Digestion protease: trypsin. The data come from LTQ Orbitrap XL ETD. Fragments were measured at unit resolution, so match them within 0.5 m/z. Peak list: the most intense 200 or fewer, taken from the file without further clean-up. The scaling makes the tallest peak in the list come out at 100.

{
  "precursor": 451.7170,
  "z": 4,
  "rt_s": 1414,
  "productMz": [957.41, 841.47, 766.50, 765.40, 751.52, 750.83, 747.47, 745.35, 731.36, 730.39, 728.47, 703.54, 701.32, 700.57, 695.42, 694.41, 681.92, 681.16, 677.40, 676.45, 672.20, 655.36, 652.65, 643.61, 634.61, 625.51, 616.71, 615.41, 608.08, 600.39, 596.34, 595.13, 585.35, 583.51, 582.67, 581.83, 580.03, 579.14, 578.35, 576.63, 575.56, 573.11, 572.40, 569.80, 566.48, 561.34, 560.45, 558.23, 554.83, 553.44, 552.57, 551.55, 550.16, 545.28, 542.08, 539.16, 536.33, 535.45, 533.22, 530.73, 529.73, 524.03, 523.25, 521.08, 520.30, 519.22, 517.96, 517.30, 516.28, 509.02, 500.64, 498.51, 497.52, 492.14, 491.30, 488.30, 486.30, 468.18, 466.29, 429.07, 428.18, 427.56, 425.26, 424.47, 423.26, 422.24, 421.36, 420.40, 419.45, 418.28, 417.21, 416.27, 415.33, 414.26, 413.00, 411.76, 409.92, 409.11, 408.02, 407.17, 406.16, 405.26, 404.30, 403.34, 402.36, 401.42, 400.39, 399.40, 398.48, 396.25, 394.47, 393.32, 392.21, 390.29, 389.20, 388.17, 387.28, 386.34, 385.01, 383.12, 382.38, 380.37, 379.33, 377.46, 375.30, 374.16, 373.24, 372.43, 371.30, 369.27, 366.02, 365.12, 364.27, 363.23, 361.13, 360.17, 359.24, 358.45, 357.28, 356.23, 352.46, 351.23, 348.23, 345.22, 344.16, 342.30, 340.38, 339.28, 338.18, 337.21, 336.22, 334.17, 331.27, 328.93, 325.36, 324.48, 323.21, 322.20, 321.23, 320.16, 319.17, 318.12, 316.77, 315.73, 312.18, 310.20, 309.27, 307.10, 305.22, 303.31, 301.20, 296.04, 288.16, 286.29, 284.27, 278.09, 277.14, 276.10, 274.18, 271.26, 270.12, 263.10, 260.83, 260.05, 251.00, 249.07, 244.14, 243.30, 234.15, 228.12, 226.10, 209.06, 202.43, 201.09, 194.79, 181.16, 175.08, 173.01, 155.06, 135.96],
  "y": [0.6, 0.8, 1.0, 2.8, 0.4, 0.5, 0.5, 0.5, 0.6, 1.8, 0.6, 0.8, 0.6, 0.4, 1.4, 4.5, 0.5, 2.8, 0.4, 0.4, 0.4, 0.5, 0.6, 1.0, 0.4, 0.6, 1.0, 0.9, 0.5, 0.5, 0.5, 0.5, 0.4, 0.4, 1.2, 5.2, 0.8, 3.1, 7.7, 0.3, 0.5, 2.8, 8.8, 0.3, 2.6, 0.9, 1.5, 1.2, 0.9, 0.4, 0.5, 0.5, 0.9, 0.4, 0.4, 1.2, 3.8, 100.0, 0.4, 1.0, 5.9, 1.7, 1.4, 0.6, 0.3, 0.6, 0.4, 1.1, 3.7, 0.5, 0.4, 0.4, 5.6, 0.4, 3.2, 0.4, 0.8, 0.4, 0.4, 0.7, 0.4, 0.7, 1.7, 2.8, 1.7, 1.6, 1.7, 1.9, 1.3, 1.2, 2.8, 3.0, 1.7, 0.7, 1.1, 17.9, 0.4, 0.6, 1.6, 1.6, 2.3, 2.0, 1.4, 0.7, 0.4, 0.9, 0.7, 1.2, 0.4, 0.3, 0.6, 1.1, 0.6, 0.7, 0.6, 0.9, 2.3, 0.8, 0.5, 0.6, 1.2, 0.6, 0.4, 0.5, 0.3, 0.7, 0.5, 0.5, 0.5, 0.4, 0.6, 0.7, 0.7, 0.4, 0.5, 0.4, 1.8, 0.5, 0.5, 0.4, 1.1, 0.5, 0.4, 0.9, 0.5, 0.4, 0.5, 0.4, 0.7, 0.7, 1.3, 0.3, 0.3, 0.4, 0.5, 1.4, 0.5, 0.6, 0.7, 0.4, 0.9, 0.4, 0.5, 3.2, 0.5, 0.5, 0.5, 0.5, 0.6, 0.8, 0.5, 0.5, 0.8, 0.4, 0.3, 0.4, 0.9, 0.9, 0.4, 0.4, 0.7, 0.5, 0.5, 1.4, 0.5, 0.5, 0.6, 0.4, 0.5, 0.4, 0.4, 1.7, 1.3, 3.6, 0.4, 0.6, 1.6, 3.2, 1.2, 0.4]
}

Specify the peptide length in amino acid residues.
15 residues in total.

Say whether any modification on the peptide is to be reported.
No.

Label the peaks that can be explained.
- y13^3, 535.45
- y10^3, 411.76
- b5 or y14-18^3, 572.40
- y12^3, 497.52
- b2, 201.09
- a2, 173.01
- a4, 416.27
- y11^2, 681.16
- y3-17, 387.28

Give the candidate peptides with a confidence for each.
  AENEQLRAEDEDKTR - very strong

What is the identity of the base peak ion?
At m/z 535.45 the ion is y13^3, which denotes the last 13 residues (NEQLRAEDEDKTR), charge 3+.